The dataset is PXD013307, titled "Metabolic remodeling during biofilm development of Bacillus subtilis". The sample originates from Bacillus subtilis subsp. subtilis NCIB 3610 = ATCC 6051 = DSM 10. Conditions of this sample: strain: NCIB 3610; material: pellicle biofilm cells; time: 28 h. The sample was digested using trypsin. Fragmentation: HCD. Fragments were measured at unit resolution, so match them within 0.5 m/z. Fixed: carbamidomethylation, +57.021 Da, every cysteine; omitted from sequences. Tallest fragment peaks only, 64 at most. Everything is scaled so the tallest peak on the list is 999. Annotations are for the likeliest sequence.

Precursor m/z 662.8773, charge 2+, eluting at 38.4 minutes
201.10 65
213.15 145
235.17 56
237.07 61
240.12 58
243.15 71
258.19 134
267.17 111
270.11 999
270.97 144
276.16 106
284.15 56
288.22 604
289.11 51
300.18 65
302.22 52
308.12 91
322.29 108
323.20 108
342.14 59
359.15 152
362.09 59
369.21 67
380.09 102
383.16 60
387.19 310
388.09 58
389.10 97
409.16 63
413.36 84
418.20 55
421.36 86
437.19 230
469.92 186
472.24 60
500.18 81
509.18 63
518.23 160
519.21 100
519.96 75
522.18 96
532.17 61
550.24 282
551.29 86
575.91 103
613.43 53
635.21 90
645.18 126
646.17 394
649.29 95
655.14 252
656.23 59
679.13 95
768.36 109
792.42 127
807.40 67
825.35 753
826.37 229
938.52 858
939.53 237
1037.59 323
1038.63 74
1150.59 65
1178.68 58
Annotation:
276.16 y2
389.10 y3
518.23 y4
768.36 y6
825.35 y7
413.36 y7++
938.52 y8
469.92 y8++
1037.59 y9
575.91 y10++
288.22 b3
387.19 b4
1178.68 b11
258.19 y2-H2O
270.11 b3-H2O
369.21 b4-H2O
359.15 a4
472.24 a5
500.18 b5 or y4-H2O
388.09 b4 iso1
826.37 y7 iso1
939.53 y8 iso1
1038.63 y9 iso1
Suggested sequence: SSLVLGLHEIEK (99%)
Mods: none
Molecular formula: C59H101N15O19
Calculated mass: 1323.7398 Da
Error: +0.2 ppm
From protein: Rifampicin phosphotransferase (rph, O34309)
Position in protein: 2-13
Organism: Bacillus subtilis
Precursor neutral mass: 1323.740 Da